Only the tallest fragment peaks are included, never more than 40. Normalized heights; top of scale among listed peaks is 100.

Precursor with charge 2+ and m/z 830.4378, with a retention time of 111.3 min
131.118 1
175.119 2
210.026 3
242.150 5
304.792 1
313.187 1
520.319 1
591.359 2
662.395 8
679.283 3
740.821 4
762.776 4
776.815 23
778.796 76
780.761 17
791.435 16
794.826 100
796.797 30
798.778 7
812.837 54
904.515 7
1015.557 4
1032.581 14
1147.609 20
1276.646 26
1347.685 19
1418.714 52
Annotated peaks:
1418.714,y(13)
1276.646,y(11)
1147.609,y(10)
1347.685,y(12)
791.435,y(7)
1032.581,y(9)
662.395,y(6)
904.515,y(8)
242.150,b(2)
1015.557,y(9)-NH3
591.359,y(5)
175.119,y(1)
520.319,y(4)
313.187,b(3)
Candidates:
1) LQAAEDQLEAAFVVR (0.99)
Modified residues: none
Elemental formula: C73H118N20O24
Calculated monoisotopic mass: 1658.8628 Da
Explained intensity: 35%
Species: Chlamydomonas reinhardtii
Measured neutral mass: 1658.861 Da
Stretches of unproven order: L1-Q2, F12-V14

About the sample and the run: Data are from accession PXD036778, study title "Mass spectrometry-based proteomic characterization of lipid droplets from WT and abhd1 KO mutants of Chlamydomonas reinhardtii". Organism(s): Chlamydomonas reinhardtii. Digested with trypsin. Tandem mass spectra were obtained on Q Exactive HF.